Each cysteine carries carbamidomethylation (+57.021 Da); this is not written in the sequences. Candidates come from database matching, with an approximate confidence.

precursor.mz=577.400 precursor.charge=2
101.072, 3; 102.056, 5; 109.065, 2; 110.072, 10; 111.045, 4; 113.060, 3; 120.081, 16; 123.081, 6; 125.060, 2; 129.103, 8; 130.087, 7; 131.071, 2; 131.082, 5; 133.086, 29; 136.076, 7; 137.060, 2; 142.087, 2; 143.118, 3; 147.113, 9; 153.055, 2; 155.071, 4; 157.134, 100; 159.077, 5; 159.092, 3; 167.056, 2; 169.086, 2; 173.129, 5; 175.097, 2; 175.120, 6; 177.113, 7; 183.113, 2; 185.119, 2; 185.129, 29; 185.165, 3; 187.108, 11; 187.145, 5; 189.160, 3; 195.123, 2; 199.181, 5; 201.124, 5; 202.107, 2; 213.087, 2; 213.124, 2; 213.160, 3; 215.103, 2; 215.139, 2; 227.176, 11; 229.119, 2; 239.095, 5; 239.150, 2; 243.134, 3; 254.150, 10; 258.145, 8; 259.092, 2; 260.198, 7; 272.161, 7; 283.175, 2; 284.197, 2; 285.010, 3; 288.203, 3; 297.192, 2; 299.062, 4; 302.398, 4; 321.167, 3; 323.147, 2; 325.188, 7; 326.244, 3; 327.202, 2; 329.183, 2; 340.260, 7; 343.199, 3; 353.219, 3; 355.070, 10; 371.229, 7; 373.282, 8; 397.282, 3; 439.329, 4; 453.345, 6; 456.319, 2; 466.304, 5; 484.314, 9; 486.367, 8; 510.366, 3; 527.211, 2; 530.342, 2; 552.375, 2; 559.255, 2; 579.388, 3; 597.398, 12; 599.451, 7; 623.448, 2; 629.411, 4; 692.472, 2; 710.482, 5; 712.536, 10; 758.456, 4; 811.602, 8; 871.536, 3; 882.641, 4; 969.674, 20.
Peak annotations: 147.113 is y_1 +K; 260.198 is y_2 +L; 373.282 is y_3 +L; 486.367 is y_4 +L; 599.451 is y_5 +L; 712.536 is y_6 +L; 811.602 is y_7 +V; 882.641 is y_8 +A; 969.674 is y_9 +S; 185.129 is b_2 +AI; 272.161 is b_3 +S; 343.199 is b_4 +A; 129.103 is y_1-H2O; 130.087 is y_1-NH3; 254.150 is b_3-H2O; 325.188 is b_4-H2O; 157.134 is a_2; 131.082 is int SA-CO; 159.077 is int SA; 173.129 is int IS-CO; 183.113 is int IS-H2O; 185.165 is int VL-CO; 199.181 is int LL-CO; 201.124 is int IS; 213.160 is int VL; 227.176 is int LL; 258.145 is int SAV; 284.197 is int AVL; 326.244 is int VLL; 340.260 is int LLL; 371.229 is int ISAV; 397.282 is int AVLL; 439.329 is int VLLL; 453.345 is int LLLL
Best hit: AISAVLLLLLK
Confidence: very strong
Modified residues: none
Chemical formula: C56H104N12O13
Monoisotopic mass: 1152.7846 Da
Protein match: Striatin-interacting protein 1 (STRIP1, Q5VSL9)
Residues whose order the peaks leave open: A1-I2

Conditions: The specimen is from Homo sapiens. Proteolysis: trypsin. Fragmentation: HCD; instrument: Q Exactive.